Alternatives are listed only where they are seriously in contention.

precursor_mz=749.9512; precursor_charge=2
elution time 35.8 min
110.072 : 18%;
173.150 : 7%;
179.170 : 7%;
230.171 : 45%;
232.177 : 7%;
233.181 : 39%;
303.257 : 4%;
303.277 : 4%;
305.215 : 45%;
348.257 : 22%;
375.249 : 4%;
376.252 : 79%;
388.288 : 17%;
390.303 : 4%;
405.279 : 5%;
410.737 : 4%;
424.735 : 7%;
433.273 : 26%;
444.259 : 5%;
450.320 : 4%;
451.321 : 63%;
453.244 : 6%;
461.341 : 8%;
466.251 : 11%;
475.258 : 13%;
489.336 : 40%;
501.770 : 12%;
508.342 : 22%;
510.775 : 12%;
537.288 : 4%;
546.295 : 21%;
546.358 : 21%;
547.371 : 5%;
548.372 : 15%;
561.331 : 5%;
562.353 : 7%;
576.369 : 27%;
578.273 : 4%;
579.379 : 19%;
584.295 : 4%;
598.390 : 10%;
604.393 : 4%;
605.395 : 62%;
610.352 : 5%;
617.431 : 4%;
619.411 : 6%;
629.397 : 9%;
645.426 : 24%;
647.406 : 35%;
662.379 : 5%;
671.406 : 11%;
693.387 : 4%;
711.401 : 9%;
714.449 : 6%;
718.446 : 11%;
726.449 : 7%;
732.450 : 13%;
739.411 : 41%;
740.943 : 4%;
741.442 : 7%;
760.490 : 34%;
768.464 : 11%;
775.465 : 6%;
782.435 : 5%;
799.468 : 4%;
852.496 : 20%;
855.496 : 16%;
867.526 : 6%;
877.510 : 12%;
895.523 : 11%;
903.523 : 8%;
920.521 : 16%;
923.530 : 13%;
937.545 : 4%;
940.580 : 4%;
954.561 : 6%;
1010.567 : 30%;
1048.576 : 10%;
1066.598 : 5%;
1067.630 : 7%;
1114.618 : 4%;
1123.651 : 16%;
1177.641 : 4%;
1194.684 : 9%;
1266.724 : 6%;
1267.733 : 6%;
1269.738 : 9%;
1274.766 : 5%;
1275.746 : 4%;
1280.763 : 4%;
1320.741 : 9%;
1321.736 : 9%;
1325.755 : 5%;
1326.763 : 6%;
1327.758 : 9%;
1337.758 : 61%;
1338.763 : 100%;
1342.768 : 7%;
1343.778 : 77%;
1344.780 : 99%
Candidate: [+304.2071]-AISALC[+57.0215]QK[+304.2071] - firm, 99%
Modified residues: a TMTpro tag on the N-terminus, carbamidomethylation on C6 and a TMTpro tag on K8
Chemical formula: C53[13C]14H117N13[15N]4O18S
Intensity explained: 35%
Bond coverage: 7 of 7
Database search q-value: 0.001
Order not fixed by the main ion series: none
Fragment assignments: 305.22 = tag ion | 348.26 = a1 | 376.25 = b1 | 451.32 = y1 | 461.34 = a2 | 489.34 = b2 | 548.37 = a3 | 562.35 = y2-17 | 576.37 = b3 | 579.38 = y2 | 619.41 = a4 | 629.40 = b4-18 | 647.41 = b4 | 739.41 = y3 | 740.94 = p-18(2+) | 741.44 = p-17(2+) | 760.49 = b5 | 852.50 = y4 | 920.52 = b6 | 923.53 = y5 | 1010.57 = y6 | 1048.58 = b7 | 1123.65 = y7

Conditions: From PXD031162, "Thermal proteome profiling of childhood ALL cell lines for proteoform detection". The origin of the sample is Homo sapiens. Sample details: material: cells; health: childhood B cell precursor acute lymphoblastic leukemia; extract: soluble protein after heat treatment; fraction: 57. Digested with trypsin. MS2 spectra: HCD, acquired on Q Exactive HF.